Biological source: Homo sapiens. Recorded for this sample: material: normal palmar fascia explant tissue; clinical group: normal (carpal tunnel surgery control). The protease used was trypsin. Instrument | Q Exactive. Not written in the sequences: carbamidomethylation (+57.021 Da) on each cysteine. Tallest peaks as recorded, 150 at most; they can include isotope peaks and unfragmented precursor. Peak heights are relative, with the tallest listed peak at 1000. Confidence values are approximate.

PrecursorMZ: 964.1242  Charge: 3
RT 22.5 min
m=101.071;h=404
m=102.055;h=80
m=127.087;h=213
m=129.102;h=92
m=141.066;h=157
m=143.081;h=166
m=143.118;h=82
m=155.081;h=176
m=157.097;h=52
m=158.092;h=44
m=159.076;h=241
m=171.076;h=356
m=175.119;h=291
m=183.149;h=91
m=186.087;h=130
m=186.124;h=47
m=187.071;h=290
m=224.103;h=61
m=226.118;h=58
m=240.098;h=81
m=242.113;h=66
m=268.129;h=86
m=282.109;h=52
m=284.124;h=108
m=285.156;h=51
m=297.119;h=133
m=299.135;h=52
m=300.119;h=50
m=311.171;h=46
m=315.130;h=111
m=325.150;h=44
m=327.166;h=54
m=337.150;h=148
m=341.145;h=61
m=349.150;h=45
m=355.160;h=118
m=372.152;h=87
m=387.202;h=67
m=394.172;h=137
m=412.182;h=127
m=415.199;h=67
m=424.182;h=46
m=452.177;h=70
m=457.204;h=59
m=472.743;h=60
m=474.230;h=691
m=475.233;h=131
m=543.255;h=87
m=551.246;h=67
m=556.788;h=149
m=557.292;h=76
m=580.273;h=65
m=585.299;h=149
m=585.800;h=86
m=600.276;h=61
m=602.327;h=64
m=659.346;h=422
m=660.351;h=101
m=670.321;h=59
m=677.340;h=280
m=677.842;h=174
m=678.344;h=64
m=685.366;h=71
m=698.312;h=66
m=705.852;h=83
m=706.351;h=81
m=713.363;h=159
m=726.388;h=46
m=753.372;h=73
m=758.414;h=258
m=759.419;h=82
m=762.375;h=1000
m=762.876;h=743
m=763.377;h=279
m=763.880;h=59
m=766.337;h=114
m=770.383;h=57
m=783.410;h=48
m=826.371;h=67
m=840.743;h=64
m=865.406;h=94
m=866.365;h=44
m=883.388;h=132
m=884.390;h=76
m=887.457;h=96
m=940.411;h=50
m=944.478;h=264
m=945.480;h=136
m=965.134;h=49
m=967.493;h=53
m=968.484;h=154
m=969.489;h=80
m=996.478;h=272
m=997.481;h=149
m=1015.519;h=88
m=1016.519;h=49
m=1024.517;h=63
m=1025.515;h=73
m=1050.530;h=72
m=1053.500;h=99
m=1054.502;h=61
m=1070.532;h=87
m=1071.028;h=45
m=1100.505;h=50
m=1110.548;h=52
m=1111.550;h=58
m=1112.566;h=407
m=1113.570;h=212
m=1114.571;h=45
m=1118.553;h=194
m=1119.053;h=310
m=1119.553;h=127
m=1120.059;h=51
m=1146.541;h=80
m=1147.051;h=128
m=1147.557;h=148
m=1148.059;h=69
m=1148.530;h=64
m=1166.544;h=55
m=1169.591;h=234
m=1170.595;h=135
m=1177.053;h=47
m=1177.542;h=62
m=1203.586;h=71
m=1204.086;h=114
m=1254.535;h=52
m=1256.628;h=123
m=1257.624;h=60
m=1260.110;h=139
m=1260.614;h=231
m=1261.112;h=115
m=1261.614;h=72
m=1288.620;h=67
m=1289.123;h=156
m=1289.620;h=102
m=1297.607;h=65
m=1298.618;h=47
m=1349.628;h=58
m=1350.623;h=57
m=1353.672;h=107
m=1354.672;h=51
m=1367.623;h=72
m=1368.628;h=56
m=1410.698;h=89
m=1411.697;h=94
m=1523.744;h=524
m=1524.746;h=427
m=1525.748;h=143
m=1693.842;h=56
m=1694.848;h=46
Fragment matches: y1 +R = 175.119, y4 +P(ox)GE = 474.230, y5 +K = 602.327, y6 +G = 659.346, y7 +V = 758.414, y8 +E = 887.457, y9 +G = 944.478, y9^2 = 472.743, y10 +A = 1015.519, y11 +P = 1112.566, y11^2 = 556.788, y12 +G = 1169.591, y12^2 = 585.299, y13 +S = 1256.628, y14 +P = 1353.672, y14^2 = 677.340, y15 +G = 1410.698, y15^2 = 705.852, y16 +P(ox) = 1523.744, y16^2 = 762.375, y18 +GL = 1693.842, y23^2 = 1118.553, y25^2 +P(ox)G = 1203.586, y26^2 +P(ox) = 1260.110, y27^2 +G = 1288.620, b2 +GE = 187.071, b3 +Q = 315.130, b4 +G = 372.152, b13 = 1254.535, b14 +L = 1367.623, y1-NH3 = 158.092, y4-NH3 = 457.204, y16-H2O^2 = 753.372, b3-H2O = 297.119, a2 = 159.076, internal-GP-CO = 127.087, internal-VG-CO = 129.102, internal-GP(ox)-CO = 143.081, internal-GP = 155.081, internal-VG = 157.097, internal-GP(ox) = 171.076, internal-QG = 186.087, internal-GK = 186.124, internal-GPS-H2O = 224.103, internal-GPA = 226.118, internal-GPS = 242.113, internal-P(ox)GP = 268.129, internal-P(ox)GE-H2O = 282.109, internal-GP(ox)P(ox) = 284.124, internal-QGP(ox) = 299.135, internal-P(ox)GE = 300.119, internal-GPP(ox)G = 325.150, internal-GP(ox)P(ox)G = 341.145, internal-P(ox)GPS = 355.160, internal-QGP(ox)P(ox) = 412.182, internal-PP(ox)GF = 415.199, internal-PP(ox)GFQ = 543.255, internal-P(ox)P(ox)GPP(ox)G = 551.246, internal-PP(ox)GFQG = 600.276, Q immonium = 101.071, E immonium = 102.055, y4 13C = 475.233, y11^2 13C = 557.292, y12^2 13C = 585.800, y6 13C = 660.351, y14^2 13C = 677.842, y14^2 13C2 = 678.344, y15^2 13C = 706.351, y7 13C = 759.419, y16^2 13C = 762.876, y16^2 13C2 = 763.377, y16^2 13C3 = 763.880, y9 13C = 945.480, y10 13C = 1016.519, y11 13C = 1113.570, y11 13C2 = 1114.571, y23^2 13C = 1119.053, y23^2 13C2 = 1119.553, y23^2 13C3 = 1120.059, y12 13C = 1170.595, y25^2 13C = 1204.086, y13 13C = 1257.624, y26^2 13C = 1260.614, y26^2 13C2 = 1261.112, y26^2 13C3 = 1261.614, y27^2 13C = 1289.123, y27^2 13C2 = 1289.620, y14 13C = 1354.672, b14 13C = 1368.628, y15 13C = 1411.697, y16 13C = 1524.746, y16 13C2 = 1525.748, y18 13C = 1694.848
Rank 1: GEQGP(ox)P(ox)GPP(ox)GFQGLP(ox)GPSGPAGEVGKP(ox)GER, 70%